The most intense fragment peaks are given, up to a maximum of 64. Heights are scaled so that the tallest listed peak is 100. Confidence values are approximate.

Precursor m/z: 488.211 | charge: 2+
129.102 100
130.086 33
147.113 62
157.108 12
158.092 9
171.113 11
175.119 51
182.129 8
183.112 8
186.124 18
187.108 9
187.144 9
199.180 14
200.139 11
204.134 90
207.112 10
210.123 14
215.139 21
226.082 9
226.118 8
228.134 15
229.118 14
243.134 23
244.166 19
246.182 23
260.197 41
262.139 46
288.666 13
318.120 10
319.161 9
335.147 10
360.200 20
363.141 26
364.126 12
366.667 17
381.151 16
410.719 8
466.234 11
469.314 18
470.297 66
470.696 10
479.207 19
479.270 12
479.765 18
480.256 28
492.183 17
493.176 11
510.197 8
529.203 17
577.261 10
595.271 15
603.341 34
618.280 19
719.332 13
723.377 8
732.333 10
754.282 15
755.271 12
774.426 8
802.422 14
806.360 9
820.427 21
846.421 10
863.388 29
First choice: ENHEFDGK
Confidence in the match: 0.99
Intensity explained: 41% | Source protein: Long-chain fatty acid transport protein 2 (SLC27A2, O14975) | Location: 533-540 | Order not fixed by the main ion series: E1-N2
Assignments:
| m/z | ion |
|---|---|
| 129.102 | y1-H2O |
| 130.086 | y1-NH3 |
| 147.113 | y1 |
| 186.124 | y2-H2O |
| 187.108 | y2-NH3 |
| 204.134 | y2 |
| 226.082 | b2-H2O |
| 319.161 | y3 |
| 363.141 | b3-H2O |
| 364.126 | b3-NH3 |
| 366.667 | y6++ |
| 381.151 | b3 |
| 466.234 | y4 |
| 479.207 | prec-H2O++ |
| 492.183 | b4-H2O |
| 510.197 | b4 |
| 529.203 | internal HEFD |
| 577.261 | y5-H2O |
| 595.271 | y5 |
| 732.333 | y6 |
| 754.282 | b6-H2O |

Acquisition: organism=Homo sapiens. The sample: strain: HEK 293 Jump In T-REx; material: cells; genotype: overexpression of strep-HA-tagged SLC15A3; treatment: doxycycline induction; dose: 1 µg/mL doxycycline; time: 24 h induction; medium: high-glucose DMEM with 10% FBS; extract: StrepTactin affinity purification. Digestion was done with trypsin. Instrument: Q Exactive; fragmentation: HCD.